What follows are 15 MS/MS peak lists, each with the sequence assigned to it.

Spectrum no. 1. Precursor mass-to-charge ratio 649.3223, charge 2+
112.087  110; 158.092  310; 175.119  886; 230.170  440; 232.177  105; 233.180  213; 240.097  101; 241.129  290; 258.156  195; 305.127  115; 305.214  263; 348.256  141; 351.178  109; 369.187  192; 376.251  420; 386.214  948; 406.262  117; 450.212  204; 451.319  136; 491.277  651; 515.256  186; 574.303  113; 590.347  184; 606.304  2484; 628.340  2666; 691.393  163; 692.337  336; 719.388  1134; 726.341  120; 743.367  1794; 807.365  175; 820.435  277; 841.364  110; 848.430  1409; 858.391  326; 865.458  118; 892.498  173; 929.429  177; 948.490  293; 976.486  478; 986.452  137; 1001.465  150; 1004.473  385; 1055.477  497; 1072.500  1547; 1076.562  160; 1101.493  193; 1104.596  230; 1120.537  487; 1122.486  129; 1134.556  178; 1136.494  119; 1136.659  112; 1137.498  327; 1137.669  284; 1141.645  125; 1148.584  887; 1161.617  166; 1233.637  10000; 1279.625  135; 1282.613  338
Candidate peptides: {"[TMTpro]-ADDIEQM[Oxidation]R": "99%"}
Molecular formula: C46[13C]7H89N13[15N]2O20S
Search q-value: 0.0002
Order not shown by the fragments: none
Matched peaks: 175.119: y1, 450.212: y3, 692.337: y5, 807.365: y6, 376.251: b1, 491.277: b2, 606.304: b3, 719.388: b4, 848.430: b5, 976.486: b6, 158.092: y1-NH3, 258.156: y2-CH4SO, 305.127: y2-NH3, 386.214: y3-CH4SO, 515.256: y4-CH4SO, 628.340: y5-CH4SO, 743.367: y6-CH4SO, 858.391: y7-CH4SO, 348.256: a1, 691.393: a4, 820.435: a5, 948.490: a6, 112.087: imm. R-NH3, 305.214: tag ion

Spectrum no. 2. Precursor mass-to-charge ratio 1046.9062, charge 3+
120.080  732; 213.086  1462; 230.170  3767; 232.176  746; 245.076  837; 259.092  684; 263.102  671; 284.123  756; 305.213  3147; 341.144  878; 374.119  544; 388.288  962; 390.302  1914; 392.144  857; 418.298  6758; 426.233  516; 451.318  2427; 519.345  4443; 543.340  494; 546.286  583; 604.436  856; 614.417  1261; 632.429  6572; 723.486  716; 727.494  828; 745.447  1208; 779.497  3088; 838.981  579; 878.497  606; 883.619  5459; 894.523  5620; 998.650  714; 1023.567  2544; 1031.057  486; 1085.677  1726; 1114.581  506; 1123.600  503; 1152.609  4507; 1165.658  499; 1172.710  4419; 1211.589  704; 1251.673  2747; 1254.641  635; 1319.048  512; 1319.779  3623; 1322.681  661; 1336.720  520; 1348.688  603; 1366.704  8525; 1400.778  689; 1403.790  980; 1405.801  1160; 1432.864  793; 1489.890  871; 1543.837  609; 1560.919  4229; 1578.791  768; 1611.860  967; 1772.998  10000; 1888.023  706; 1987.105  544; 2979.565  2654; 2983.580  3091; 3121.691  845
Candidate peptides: {"[TMTpro]-LTIFDEEVDPDAGLFSSDK[TMTpro]K[TMTpro]": "99%"}
Molecular formula: C123[13C]21H227N25[15N]6O45
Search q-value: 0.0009
Order not shown by the fragments: P10-D11
Matched peaks: 451.318: y1, 883.619: y2, 998.650: y3, 1085.677: y4, 543.340: y4^2, 1172.710: y5, 1319.779: y6, 1432.864: y7, 1489.890: y8, 745.447: y8^2, 1560.919: y9, 1772.998: y11, 1888.023: y12, 1987.105: y13, 418.298: b1, 519.345: b2, 632.429: b3, 779.497: b4, 894.523: b5, 1023.567: b6, 1152.609: b7, 1251.673: b8, 1366.704: b9, 1578.791: b11, 878.497: y11-NH3^2, 1114.581: y15-NH3^2, 614.417: b3-H2O, 1348.688: b9-H2O, 390.302: a1, 604.436: a3, 213.086: int. DP, 245.076: int. DE, 259.092: int. EE, 263.102: int. FD, 284.123: int. PDA, 341.144: int. PDAG, 374.119: int. DEE, 392.144: int. FDE, 120.080: imm. F, 305.213: tag ion

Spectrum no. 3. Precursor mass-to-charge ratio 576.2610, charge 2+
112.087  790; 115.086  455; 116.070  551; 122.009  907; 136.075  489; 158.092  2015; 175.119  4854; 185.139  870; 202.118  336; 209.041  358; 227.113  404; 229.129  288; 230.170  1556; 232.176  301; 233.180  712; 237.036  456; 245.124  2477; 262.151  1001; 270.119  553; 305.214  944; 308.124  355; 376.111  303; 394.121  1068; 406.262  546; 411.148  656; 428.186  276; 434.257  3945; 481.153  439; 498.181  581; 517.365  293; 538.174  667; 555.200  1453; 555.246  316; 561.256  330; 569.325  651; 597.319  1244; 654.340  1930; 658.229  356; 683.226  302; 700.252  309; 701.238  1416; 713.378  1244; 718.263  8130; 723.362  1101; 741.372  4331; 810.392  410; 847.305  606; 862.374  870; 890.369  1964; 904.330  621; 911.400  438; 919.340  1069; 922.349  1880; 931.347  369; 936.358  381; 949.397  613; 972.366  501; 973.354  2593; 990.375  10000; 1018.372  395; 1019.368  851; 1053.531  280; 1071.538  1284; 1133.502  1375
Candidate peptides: {"[+304.2071]-EYGSC[+45.9877]SR": "90%"}
Matched peaks: 175.119: y1, 262.151: y2, 411.148: y3, 498.181: y4, 555.200: y5, 718.263: y6, 434.257: b1, 597.319: b2, 654.340: b3, 741.372: b4, 890.369: b5, 158.092: y1-NH3, 245.124: y2-NH3, 394.121: y3-NH3, 481.153: y4-NH3, 538.174: y5-NH3, 700.252: y6-H2O, 701.238: y6-NH3, 723.362: b4-H2O, 406.262: a1, 569.325: a2, 713.378: a4, 862.374: a5, 209.041: int. SC[+45.9877]-CO, 237.036: int. SC[+45.9877], 308.124: int. YGS, 112.087: imm. R-NH3, 136.075: imm. Y, 305.214: tag ion

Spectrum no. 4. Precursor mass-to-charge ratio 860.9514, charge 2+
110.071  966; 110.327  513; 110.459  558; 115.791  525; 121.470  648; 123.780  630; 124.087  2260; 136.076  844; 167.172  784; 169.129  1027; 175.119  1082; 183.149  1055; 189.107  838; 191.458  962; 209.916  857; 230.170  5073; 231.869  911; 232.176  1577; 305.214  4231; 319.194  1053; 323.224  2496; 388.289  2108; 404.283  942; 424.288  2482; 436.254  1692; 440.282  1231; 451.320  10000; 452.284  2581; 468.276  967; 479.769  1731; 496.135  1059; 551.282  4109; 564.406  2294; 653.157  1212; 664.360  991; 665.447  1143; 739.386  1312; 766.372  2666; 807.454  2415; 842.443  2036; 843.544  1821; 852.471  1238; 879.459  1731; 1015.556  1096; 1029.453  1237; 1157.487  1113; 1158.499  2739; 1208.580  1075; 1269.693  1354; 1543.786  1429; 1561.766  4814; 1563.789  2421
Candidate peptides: {"[+304.2071]-MDSQIC[+45.9877]ELK[+304.2071]": "90%"}
Matched peaks: 451.320: y1, 564.406: y2, 842.443: y4, 436.254: b1, 551.282: b2, 766.372: b4, 879.459: b5, 1157.487: b7, 305.214: tag ion

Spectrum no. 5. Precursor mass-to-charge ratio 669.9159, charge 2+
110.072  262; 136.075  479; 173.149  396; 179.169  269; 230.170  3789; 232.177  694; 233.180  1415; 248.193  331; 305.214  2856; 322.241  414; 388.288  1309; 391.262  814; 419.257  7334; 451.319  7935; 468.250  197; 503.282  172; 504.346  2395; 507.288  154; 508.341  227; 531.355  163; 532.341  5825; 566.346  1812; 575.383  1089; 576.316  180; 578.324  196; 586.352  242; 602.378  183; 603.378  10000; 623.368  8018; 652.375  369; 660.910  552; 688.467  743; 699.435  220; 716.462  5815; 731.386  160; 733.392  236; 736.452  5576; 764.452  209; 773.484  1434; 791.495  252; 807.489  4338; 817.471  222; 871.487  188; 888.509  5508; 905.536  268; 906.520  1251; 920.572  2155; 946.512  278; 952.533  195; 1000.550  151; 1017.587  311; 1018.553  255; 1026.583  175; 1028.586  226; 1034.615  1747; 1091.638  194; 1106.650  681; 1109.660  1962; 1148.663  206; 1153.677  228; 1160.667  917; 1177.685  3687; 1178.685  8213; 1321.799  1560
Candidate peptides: {"[TMTpro]-NLALGDK[TMTpro]": "99%"}
Molecular formula: C47[13C]14H105N11[15N]4O17
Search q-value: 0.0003
Order not shown by the fragments: none
Matched peaks: 451.319: y1, 566.346: y2, 623.368: y3, 736.452: y4, 807.489: y5, 920.572: y6, 419.257: b1, 532.341: b2, 603.378: b3, 716.462: b4, 773.484: b5, 888.509: b6, 586.352: b3-NH3, 699.435: b4-NH3, 871.487: b6-NH3, 391.262: a1, 504.346: a2, 575.383: a3, 688.467: a4, 660.910: parent-H2O^2, 305.214: tag ion

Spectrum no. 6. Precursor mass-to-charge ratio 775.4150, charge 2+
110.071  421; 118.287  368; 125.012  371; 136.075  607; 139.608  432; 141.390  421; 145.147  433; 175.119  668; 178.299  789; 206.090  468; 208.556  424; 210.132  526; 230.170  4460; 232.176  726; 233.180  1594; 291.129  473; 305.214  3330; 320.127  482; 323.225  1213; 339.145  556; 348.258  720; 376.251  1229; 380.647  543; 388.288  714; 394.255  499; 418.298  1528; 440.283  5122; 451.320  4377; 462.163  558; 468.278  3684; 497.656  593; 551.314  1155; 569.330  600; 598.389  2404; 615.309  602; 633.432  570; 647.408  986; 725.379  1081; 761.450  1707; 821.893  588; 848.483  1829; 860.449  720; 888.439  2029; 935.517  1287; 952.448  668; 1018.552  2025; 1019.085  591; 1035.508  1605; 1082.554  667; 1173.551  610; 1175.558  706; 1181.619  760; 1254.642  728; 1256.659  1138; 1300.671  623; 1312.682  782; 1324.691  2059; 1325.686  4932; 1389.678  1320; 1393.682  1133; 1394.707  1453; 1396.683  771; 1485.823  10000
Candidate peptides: {"[TMTpro]-YM[Oxidation]SSYFK[TMTpro]": "99%"}
Molecular formula: C60[13C]14H110N10[15N]4O19S
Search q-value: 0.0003
Order not shown by the fragments: none
Matched peaks: 451.320: y1, 598.389: y2, 761.450: y3, 848.483: y4, 935.517: y5, 1082.554: y6, 468.278: b1, 615.309: b2, 952.448: b5, 1018.552: y6-CH4SO, 551.314: b2-CH4SO, 725.379: b4-CH4SO, 888.439: b5-CH4SO, 1035.508: b6-CH4SO, 440.283: a1, 136.075: imm. Y, 305.214: tag ion

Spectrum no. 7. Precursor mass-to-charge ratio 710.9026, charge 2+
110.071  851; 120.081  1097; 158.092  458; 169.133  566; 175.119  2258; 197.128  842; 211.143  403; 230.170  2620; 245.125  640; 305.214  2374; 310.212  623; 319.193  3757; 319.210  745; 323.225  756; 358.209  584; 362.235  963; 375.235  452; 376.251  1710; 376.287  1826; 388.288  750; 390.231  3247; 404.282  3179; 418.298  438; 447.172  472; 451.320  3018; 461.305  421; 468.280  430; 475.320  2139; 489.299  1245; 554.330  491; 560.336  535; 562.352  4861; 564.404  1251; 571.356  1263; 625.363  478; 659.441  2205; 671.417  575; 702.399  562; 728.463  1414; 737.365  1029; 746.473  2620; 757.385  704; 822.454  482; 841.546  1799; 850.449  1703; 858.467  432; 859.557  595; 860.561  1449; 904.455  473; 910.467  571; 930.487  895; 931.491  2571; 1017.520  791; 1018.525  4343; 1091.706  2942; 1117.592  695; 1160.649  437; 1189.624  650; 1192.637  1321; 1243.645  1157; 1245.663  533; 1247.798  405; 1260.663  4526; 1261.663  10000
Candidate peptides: {"[+304.2071]-VSPC[+45.9877]LPVLSR": "90%"}
Matched peaks: 175.119: y1, 375.235: y3, 571.356: y5, 930.487: y8, 1017.520: y9, 404.282: b1, 737.365: b4, 850.449: b5, 158.092: y1-NH3, 245.125: y2-NH3, 358.209: y3-NH3, 554.330: y5-NH3, 376.287: a1, 822.454: a5, 305.214: tag ion

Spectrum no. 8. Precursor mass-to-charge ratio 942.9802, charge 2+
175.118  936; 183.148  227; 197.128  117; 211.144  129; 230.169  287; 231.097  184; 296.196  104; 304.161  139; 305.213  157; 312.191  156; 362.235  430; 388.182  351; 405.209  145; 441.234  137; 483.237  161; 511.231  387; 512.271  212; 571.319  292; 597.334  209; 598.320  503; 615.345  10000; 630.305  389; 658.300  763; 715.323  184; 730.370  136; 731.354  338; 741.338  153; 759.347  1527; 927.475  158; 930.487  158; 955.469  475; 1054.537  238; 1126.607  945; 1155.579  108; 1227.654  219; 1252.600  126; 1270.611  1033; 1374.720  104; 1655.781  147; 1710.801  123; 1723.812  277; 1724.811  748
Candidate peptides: {"[+304.2071]-GC[+45.9877]FTPVVTDPITER": "90%"}
Matched peaks: 175.118: y1, 304.161: y2, 405.209: y3, 615.345: y5, 730.370: y6, 930.487: y8, 1126.607: y10, 1227.654: y11, 1374.720: y12, 362.235: b1, 511.231: b2, 658.300: b3, 759.347: b4, 955.469: b6, 1054.537: b7, 1155.579: b8, 1270.611: b9, 388.182: y3-NH3, 597.334: y5-H2O, 598.320: y5-NH3, 741.338: b4-H2O, 1252.600: b9-H2O, 483.237: a2, 630.305: a3, 731.354: a4, 927.475: a6, 183.148: int. PI-CO, 197.128: int. PV, 211.144: int. PI, 231.097: int. TE, 296.196: int. PVV, 312.191: int. PIT, 441.234: int. PITE, 512.271: int. PVVTD, 305.213: tag ion

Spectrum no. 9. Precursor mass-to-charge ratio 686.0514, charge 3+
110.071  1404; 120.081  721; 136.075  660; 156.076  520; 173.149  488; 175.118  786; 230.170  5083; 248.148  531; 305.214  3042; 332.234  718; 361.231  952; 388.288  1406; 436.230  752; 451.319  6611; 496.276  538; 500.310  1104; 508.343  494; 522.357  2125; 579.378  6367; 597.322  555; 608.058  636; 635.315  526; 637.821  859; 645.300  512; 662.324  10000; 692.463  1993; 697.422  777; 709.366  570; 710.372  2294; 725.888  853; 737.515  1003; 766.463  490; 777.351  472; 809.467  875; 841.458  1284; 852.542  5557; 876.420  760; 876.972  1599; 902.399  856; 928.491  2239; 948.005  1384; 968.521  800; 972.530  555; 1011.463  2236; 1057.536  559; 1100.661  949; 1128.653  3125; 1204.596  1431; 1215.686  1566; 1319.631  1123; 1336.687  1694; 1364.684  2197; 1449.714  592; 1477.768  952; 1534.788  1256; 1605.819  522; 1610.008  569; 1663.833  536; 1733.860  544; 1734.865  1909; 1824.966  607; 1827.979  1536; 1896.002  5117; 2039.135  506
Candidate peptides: {"[+304.2071]-K[+304.2071]DFESC[+45.9877]LGAK[+304.2071]": "90%"}
Matched peaks: 451.319: y1, 522.357: y2, 579.378: y3, 692.463: y4, 841.458: y5, 928.491: y6, 1057.536: y7, 1204.596: y8, 1319.631: y9, 737.515: b1, 852.542: b2, 500.310: b3^2, 1128.653: b4, 1215.686: b5, 1364.684: b6, 1477.768: b7, 1534.788: b8, 1605.819: b9, 1100.661: a4, 1336.687: a6, 120.081: imm. F, 305.214: tag ion

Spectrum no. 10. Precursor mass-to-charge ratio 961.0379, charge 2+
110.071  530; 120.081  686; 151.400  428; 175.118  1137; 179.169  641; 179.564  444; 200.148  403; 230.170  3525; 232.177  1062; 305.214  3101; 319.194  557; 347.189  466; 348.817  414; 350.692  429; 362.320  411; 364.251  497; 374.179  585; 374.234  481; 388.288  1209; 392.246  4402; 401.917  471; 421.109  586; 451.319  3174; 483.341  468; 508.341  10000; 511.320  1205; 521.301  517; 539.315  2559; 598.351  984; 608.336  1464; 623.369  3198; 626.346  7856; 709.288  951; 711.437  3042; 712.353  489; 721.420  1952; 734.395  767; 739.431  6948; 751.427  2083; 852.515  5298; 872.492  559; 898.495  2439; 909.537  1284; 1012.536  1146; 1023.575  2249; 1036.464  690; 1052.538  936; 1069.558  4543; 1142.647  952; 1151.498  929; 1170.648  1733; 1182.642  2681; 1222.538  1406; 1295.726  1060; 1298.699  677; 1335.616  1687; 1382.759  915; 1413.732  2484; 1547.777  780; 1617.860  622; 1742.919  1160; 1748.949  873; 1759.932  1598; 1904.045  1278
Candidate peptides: {"[TMTpro]-SFSILGNFQDGK[TMTpro]": "99%"}
Molecular formula: C75[13C]14H139N17[15N]4O25
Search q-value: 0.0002
Order not shown by the fragments: none
Matched peaks: 451.319: y1, 508.341: y2, 623.369: y3, 751.427: y4, 898.495: y5, 1012.536: y6, 1069.558: y7, 1182.642: y8, 1295.726: y9, 1382.759: y10, 392.246: b1, 539.315: b2, 626.346: b3, 739.431: b4, 852.515: b5, 909.537: b6, 1023.575: b7, 1170.648: b8, 1298.699: b9, 1413.732: b10, 734.395: y4-NH3, 1052.538: y7-NH3, 521.301: b2-H2O, 608.336: b3-H2O, 721.420: b4-H2O, 364.251: a1, 511.320: a2, 598.351: a3, 711.437: a4, 1142.647: a8, 120.081: imm. F, 305.214: tag ion

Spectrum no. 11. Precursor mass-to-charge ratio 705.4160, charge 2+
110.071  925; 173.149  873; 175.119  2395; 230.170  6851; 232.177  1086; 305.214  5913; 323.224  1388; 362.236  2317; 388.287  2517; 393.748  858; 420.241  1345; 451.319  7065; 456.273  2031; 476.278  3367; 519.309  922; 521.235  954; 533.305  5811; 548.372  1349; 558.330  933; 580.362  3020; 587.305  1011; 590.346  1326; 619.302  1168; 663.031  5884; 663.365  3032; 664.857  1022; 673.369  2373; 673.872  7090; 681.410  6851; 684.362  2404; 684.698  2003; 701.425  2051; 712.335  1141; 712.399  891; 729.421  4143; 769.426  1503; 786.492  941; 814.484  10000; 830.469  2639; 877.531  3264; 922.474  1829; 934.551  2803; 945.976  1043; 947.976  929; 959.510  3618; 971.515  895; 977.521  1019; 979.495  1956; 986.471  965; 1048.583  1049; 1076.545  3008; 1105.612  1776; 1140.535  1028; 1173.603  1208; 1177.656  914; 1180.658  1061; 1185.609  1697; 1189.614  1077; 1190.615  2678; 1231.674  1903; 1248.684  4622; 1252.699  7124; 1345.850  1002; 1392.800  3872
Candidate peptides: {"[TMTpro]-GNGPVTEK[TMTpro]": "99%"}
Molecular formula: C49[13C]14H106N12[15N]4O19
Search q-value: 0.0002
Order not shown by the fragments: P4-V5
Matched peaks: 451.319: y1, 580.362: y2, 681.410: y3, 877.531: y5, 934.551: y6, 362.236: b1, 476.278: b2, 533.305: b3, 729.421: b5, 830.469: b6, 959.510: b7, 712.399: b5-NH3, 701.425: a5, 305.214: tag ion

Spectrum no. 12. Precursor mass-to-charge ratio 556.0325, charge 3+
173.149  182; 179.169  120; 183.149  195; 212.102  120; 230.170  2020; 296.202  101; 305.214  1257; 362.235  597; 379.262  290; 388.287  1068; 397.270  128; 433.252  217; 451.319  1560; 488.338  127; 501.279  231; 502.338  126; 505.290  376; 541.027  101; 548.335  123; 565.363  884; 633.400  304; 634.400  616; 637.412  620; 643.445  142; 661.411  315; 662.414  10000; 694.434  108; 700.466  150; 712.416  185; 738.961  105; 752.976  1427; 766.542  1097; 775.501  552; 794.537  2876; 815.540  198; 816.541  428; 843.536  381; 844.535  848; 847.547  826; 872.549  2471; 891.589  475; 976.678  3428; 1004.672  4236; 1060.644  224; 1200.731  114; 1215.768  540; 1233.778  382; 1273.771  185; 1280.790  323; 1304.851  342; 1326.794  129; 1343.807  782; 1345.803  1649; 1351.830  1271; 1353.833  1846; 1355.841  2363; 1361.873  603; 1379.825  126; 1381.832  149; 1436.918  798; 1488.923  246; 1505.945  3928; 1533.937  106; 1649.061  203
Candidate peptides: {"[TMTpro]-GK[TMTpro]PIPNK[TMTpro]": "99%"}
Molecular formula: C58[13C]21H135N13[15N]6O18
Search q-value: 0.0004
Order not shown by the fragments: none
Matched peaks: 451.319: y1, 565.363: y2, 662.414: y3, 775.501: y4, 872.549: y5, 1304.851: y6, 362.235: b1, 794.537: b2, 891.589: b3, 1004.672: b4, 1215.768: b6, 548.335: y2-NH3, 766.542: a2, 976.678: a4, 212.102: int. PN, 643.445: int. K[TMTpro]PI, 305.214: tag ion

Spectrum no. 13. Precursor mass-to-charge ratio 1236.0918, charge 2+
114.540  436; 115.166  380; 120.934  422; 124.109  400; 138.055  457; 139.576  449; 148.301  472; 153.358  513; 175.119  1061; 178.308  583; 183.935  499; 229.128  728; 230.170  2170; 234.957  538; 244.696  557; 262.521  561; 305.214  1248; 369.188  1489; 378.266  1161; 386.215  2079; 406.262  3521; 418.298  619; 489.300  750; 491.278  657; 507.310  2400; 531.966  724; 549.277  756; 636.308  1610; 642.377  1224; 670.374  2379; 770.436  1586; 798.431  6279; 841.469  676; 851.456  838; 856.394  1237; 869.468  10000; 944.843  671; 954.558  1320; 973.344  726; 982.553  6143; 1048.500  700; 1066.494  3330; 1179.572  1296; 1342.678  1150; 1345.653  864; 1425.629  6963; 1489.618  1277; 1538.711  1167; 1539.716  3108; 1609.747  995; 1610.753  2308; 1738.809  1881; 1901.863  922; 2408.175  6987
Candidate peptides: {"[+304.2071]-TTYQALPC[+45.9877]LPSM[+15.9949]YSYPNR": "90%"}
Matched peaks: 175.119: y1, 386.215: y3, 549.277: y4, 636.308: y5, 1489.618: y12, 406.262: b1, 507.310: b2, 670.374: b3, 798.431: b4, 869.468: b5, 982.553: b6, 369.188: y3-NH3, 1066.494: y9-CH4SO, 1179.572: y10-CH4SO, 1425.629: y12-CH4SO, 1538.711: y13-CH4SO, 1609.747: y14-CH4SO, 489.300: b2-H2O, 851.456: b5-H2O, 378.266: a1, 642.377: a3, 770.436: a4, 841.469: a5, 954.558: a6, 305.214: tag ion

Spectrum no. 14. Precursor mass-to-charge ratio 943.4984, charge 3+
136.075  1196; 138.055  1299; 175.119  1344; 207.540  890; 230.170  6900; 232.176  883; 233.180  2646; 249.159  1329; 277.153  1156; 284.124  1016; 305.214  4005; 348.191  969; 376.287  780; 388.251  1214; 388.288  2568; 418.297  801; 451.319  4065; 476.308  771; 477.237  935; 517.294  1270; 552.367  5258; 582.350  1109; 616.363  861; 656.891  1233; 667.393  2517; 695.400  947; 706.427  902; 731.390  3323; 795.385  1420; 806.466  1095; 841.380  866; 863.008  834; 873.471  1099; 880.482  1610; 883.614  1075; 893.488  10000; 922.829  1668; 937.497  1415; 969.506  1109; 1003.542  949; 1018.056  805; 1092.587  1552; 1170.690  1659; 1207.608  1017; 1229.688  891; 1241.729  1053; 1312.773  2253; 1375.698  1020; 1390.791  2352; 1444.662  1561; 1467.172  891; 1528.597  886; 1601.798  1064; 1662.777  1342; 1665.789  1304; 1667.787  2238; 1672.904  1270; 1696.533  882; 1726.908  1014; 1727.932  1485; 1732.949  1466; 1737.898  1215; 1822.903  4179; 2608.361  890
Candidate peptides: {"[TMTpro]-M[Oxidation]EVDK[TMTpro]PEPADAQPEDTK[TMTpro]": "99%"}
Molecular formula: C103[13C]21H201N23[15N]6O42S
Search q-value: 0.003
Order not shown by the fragments: M1-D4, P6-E7, P8-A9, A11-Q12, P13-E14
Matched peaks: 451.319: y1, 552.367: y2, 667.393: y3, 893.488: y5, 1092.587: y7, 1207.608: y8, 1375.698: y10, 1601.798: y12, 795.385: b4, 1003.542: y6-H2O, 517.294: b2-CH4SO, 616.363: b3-CH4SO, 731.390: b4-CH4SO, 1672.904: b10-CH4SO, 937.497: parent-H2O^3, 284.124: int. PAD, 305.214: tag ion

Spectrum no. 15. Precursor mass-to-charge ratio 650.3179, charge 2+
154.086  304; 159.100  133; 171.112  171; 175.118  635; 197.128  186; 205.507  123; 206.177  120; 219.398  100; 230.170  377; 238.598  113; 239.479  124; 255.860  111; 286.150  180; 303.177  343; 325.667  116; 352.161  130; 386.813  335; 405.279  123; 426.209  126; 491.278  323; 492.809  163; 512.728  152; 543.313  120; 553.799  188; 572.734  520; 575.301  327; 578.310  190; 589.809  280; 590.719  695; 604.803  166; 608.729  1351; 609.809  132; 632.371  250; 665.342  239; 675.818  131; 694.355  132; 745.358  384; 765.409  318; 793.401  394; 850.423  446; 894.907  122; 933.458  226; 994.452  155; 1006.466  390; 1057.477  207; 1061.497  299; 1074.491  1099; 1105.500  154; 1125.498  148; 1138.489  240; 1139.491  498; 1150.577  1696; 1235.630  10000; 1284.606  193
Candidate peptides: {"[TMTpro]-GESSQGM[Oxidation]QR": "90%"}
Molecular formula: C44[13C]7H87N15[15N]2O20S
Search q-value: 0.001
Order not shown by the fragments: G1-E2
Matched peaks: 175.118: y1, 303.177: y2, 491.278: b2, 578.310: b3, 665.342: b4, 793.401: b5, 850.423: b6, 286.150: y2-NH3, 745.358: y7-CH4SO, 933.458: b7-CH4SO, 765.409: a5

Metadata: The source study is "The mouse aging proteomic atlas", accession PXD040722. The sample originates from Mus musculus. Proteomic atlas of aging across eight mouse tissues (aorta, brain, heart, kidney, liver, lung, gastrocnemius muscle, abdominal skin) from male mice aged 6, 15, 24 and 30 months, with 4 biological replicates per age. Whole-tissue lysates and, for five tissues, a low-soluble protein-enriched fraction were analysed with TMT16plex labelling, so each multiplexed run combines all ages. Cleaved with trypsin. Spectra were acquired on Orbitrap Fusion Lumos.